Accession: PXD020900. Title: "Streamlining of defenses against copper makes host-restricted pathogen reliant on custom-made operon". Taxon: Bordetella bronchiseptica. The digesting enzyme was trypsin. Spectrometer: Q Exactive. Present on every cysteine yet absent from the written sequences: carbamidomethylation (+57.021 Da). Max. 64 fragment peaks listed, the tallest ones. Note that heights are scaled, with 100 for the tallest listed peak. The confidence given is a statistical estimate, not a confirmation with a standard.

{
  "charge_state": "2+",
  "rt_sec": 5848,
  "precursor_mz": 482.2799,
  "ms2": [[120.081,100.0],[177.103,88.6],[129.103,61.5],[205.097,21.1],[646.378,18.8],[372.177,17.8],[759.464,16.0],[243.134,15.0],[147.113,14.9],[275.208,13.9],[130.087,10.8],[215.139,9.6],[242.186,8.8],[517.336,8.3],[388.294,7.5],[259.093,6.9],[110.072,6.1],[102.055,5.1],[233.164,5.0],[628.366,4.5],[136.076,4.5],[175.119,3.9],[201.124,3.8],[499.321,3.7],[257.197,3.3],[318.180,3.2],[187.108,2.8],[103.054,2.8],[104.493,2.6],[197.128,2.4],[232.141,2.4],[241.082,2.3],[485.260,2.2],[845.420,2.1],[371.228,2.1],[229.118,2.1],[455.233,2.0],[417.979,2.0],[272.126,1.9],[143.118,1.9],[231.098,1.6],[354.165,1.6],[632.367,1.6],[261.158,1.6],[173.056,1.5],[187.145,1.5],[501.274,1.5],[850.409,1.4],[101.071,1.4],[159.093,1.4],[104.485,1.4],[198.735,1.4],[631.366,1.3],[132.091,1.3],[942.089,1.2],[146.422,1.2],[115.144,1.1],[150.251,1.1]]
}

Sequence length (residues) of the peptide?
8 residues long.

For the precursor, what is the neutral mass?
962.545 Da. Working: subtract the proton mass 1.00728 from the m/z, then multiply by 2.

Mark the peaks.
147.11 y1; 275.21 y2; 388.29 y3; 517.34 y4; 646.38 y5; 759.46 y6; 205.10 b2; 318.18 b3; 129.10 y1-H2O; 130.09 y1-NH3; 257.20 y2-H2O; 499.32 y4-H2O; 628.37 y5-H2O; 371.23 y6-H2O++; 177.10 a2; 215.14 internal LE-CO; 231.10 internal EE-CO; 233.16 internal FL-CO; 241.08 internal EE-H2O; 242.19 internal LK; 243.13 internal LE; 259.09 internal EE; 261.16 internal FL; 354.17 internal LEE-H2O; 372.18 internal LEE; 485.26 internal LEEL; 102.06 imm. E; 120.08 imm. F

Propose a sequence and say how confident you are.
GFLEELKK - very strong

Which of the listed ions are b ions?
b2 and b3.